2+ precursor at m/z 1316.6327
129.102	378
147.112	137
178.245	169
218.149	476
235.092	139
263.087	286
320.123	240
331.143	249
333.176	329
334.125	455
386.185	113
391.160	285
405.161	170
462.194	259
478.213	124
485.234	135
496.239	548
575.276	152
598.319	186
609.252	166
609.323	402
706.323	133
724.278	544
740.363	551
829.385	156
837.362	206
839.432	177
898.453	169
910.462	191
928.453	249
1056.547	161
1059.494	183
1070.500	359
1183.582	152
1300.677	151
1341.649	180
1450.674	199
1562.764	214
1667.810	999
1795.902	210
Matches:
1) MMAAGFDIKPTQSAIC(cam)AVMLYDAK [99%]
Mods: carbamidomethylation on C16
Formula: C115H186N28O34S4
Monoisotopic mass: 2631.2569 Da
Error: -2.3 ppm
Cleavages seen: 18 of 23
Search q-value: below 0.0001
Taxon: Prevotella intermedia
Stretches of unproven order: G5-F6, P10-Q12, S13-A14
Fragment assignments: y1-H2O+ = 129.102 | y1+ = 147.112 | y2+ = 218.149 | a2+ = 235.092 | b2+ = 263.087 | int(GFD) = 320.123 | int(C(cam)AV) = 331.143 | y3+ = 333.176 | b3+ = 334.125 | int(AGFD) = 391.160 | b4+ = 405.161 | int(PTQSA) = 485.234 | y4+ = 496.239 | int(PTQSAI) = 598.319 | b6+ = 609.252 | y5+ = 609.323 | b7+ = 724.278 | y6+ = 740.363 | b8+ = 837.362 | y7+ = 839.432 | y16++ = 898.453 | y8+ = 910.462 | y9+ = 1070.500 | y10+ = 1183.582 | y12+ = 1341.649 | b15+ = 1562.764 | y15+ = 1667.810 | y16+ = 1795.902

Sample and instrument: Taxon: Prevotella intermedia ATCC 25611 = DSM 20706. Sample conditions: strain: ATCC 25611. Digestion enzyme: trypsin. Spectrometer: Orbitrap Fusion Lumos.